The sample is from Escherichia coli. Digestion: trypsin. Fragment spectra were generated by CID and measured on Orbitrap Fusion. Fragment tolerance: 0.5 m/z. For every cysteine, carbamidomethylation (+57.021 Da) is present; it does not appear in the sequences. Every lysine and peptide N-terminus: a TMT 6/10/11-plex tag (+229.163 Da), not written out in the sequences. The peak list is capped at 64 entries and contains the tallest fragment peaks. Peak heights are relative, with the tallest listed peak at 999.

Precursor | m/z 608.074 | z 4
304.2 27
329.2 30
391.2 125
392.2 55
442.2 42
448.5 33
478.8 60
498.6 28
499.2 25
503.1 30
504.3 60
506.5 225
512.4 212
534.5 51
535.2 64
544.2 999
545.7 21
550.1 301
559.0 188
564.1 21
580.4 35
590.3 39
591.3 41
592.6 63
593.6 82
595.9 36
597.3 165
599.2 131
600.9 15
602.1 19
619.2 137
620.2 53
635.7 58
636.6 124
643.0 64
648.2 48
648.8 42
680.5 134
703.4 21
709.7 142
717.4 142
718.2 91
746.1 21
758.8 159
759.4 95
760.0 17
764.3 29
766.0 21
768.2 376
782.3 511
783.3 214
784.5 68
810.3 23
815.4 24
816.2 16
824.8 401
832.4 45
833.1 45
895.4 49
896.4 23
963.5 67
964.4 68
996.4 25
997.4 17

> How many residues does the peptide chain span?
Length: 17 residues.

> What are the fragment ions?
y2 +ER: 304.2
y3 +S: 391.2
y4 +L: 504.3
y5 +D: 619.2
y6 +Y: 782.3
y7 +L: 895.4
y8 +T: 996.4
y9++ +Y: 580.4
b6++: 559.0
b9++ +PGY: 717.4
b10++ +T: 768.2
b11++ +L: 824.8
b13++ +YD: 963.5
y6-H2O: 764.3
b10-H2O++: 758.8
y5 iso1: 620.2
y6 iso1: 783.3
y7 iso1: 896.4
y8 iso1: 997.4

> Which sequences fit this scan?
LKDGEDPGYTLYDLSER
Posterior probability: 99%
Not ruled out: none in contention

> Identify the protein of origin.
Glutamate decarboxylase beta (gadB, P69911), residues 382 to 398.

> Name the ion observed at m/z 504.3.
The peak at m/z 504.3 is assigned to y4, which represents the last 4 residues (LSER), charge 1+.